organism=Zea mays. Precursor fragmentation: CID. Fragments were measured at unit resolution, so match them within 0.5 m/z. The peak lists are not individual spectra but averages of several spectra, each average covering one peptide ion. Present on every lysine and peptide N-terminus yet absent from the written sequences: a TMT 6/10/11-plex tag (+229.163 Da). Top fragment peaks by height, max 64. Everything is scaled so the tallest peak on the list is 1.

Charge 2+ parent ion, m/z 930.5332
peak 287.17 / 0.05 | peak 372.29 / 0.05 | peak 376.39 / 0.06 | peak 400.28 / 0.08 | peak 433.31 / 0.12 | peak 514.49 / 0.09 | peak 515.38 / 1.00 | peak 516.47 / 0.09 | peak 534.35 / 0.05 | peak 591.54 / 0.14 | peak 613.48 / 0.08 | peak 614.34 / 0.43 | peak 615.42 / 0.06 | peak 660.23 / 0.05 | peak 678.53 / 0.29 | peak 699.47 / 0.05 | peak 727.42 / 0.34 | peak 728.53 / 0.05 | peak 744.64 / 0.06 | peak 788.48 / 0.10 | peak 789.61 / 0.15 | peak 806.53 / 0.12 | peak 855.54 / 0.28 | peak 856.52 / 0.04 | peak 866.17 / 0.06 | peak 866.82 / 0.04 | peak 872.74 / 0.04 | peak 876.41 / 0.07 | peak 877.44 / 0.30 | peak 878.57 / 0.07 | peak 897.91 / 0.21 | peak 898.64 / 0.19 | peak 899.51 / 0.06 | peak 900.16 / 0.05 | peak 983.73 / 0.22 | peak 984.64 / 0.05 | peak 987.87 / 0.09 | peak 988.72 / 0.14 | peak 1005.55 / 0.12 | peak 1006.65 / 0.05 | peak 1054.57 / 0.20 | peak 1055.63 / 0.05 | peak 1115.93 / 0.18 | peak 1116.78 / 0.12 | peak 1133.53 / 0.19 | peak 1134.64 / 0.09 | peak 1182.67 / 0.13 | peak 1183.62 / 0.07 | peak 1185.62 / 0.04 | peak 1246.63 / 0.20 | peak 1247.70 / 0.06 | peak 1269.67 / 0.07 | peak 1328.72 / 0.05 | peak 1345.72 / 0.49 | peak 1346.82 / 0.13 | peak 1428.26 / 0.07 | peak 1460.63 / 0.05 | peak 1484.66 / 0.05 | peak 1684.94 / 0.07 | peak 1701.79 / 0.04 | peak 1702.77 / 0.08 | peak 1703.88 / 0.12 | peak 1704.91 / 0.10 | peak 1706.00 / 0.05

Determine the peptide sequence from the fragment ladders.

The precursor is at m/z 930.5332, its charge is 2+, and its neutral mass is 1859.052 Da.

Starting from water plus a proton (19.018), the y series reads from the C-terminus:
y1 376.39: +357.37 = K(+229.16)
y2 433.31: +56.92 = G
y3 534.35: +101.04 = T
y4 591.54: +57.19 = G
y5 678.53: +86.99 = S
y6 806.53: +128.00 = Q
y7 877.44: +70.91 = A
y8 1005.55: +128.11 = Q
y9 1133.53: +127.98 = Q
y10 1246.63: +113.10 = L/I
y11 1345.72: +99.09 = V
How far from the last y ion to MH+? 514.34 = a gap consistent with E + R, or V + W, after taking off the terminal +229.16

b-ion ladder, read starting at the N-terminus, from a single proton (1.007):
b1 287.17: +286.16 = G with the terminal +229.16
b2 400.28: +113.11 = L/I
b3 515.38: +115.10 = D
b4 614.34: +98.96 = V
b5 727.42: +113.08 = L/I
b6 855.54: +128.12 = Q
b7 983.73: +128.19 = Q
b8 1054.57: +70.84 = A
b9 1182.67: +128.10 = Q
b10 1269.67: +87.00 = S
b ion 1484.66: +214.99 = a gap consistent with N + T, or Q + S
Beyond the last b ion, up to the whole peptide (MH+, less water): 357.39 = K(+229.16)

The sequence assigned to this spectrum is GLDVIQQAQSGTGK, and its computed mass is 1859.052 Da. The ladders do not distinguish L from I.

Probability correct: 99%
Peaks accounted for: 376.39: y1+, 433.31: y2+, 534.35: y3+, 591.54: y4+, 678.53: y5+, 806.53: y6+, 877.44: y7+, 1005.55: y8+, 1133.53: y9+, 1246.63: y10+, 1345.72: y11+, 287.17: b1+, 400.28: b2+, 515.38: b3+, 614.34: b4+, 727.42: b5+, 855.54: b6+, 983.73: b7+, 1054.57: b8+, 1182.67: b9+, 1269.67: b10+, 1484.66: b13+, 788.48: y6-H2O+, 1328.72: y11-NH3+, 372.29: a2+, 699.47: a5+, 516.47: b3+ iso1, 615.42: b4+ iso1, 728.53: b5+ iso1, 856.52: b6+ iso1, 878.57: y7+ iso1, 984.64: b7+ iso1, 1006.65: y8+ iso1, 1055.63: b8+ iso1, 1134.64: y9+ iso1, 1183.62: b9+ iso1, 1247.70: y10+ iso1, 1346.82: y11+ iso1